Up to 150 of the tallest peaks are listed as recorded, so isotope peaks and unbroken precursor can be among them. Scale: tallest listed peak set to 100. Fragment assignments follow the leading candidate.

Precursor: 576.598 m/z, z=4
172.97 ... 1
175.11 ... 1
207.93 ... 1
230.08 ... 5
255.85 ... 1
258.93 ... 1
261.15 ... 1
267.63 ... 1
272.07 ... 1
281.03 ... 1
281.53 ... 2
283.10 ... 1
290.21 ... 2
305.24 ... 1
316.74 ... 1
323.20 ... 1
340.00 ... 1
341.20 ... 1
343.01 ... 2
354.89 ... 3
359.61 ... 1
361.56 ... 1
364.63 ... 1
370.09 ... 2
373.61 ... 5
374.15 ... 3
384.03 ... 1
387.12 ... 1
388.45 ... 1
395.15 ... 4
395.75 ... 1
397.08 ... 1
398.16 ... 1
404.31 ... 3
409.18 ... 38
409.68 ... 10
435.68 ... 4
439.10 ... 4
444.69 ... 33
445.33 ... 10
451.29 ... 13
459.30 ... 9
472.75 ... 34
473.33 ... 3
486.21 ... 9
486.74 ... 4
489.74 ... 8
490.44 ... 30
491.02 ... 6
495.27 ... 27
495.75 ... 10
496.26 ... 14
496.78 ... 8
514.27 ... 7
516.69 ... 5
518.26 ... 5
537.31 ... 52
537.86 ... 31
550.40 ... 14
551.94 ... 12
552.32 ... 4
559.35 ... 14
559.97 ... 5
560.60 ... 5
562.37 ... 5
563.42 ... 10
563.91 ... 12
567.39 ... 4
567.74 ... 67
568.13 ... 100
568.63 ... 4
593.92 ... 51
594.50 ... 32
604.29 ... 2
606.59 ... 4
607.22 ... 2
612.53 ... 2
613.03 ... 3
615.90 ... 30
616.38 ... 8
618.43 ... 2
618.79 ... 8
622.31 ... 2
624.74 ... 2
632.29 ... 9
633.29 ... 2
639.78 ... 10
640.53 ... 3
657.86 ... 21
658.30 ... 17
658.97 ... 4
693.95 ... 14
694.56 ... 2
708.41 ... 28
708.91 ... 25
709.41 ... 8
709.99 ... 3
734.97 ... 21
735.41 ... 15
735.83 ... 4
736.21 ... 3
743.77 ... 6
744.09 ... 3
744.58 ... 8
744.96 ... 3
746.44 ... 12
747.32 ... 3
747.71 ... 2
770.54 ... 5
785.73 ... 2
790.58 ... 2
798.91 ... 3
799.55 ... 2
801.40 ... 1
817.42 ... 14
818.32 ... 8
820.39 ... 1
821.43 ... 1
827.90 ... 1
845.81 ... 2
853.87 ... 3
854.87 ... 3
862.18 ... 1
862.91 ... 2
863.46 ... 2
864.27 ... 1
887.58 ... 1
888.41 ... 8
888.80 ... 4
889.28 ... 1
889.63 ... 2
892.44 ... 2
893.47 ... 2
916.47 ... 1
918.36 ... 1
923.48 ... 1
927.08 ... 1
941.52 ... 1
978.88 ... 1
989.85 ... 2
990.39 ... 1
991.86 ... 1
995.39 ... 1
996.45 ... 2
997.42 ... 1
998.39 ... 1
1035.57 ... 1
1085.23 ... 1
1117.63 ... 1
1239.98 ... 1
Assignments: 404.31 [b1]; 451.29 [y1]; 459.30 [y5(2+)]; 472.75 [y9(3+)]; 486.21 [b7-18(2+)]; 495.27 [b7(2+)]; 537.31 [y6(2+)]; 550.40 [b8-18(2+)]; 559.35 [b8(2+)]; 562.37 [y2-17]; 593.92 [y7(2+)]; 615.90 [b9(2+)]; 632.29 [b3]; 633.29 [b3 M+1]; 657.86 [y8(2+)]; 693.95 [b10(2+)]; 708.41 [y9(2+)]; 734.97 [y10-18(2+)]; 744.09 [y10(2+)]; 746.44 [b4]; 747.32 [b4 M+1]; 817.42 [b5]; 818.32 [b5 M+1]; 888.41 [b6]
Assignment: [TMTpro]-VLDNAATQIRPLQQK[TMTpro]
How sure: almost certain, 99%
Alternatives: none in contention
Mods: a TMTpro tag on the N-terminus and a TMTpro tag on K15
Calculated mass: 2302.3618 Da
Backbone bonds with an ion: 10 of 14
Protein: GH18 domain-containing protein (KY5_6635, A0A291QJM9)
Location: 104-118
Species: Streptomyces formicae
Precursor neutral mass: 2302.363 Da
Order not fixed by the main ion series: L2-D3, P11-Q14

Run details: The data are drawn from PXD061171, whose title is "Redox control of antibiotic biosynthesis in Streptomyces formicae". Derived from Streptomyces formicae. Conditions of this sample: material: whole-cell biomass; medium: SFM agar; time: 5 days growth. For digestion, trypsin was used. Measured on Orbitrap Eclipse (CID). Fragment tolerance: 0.5 m/z.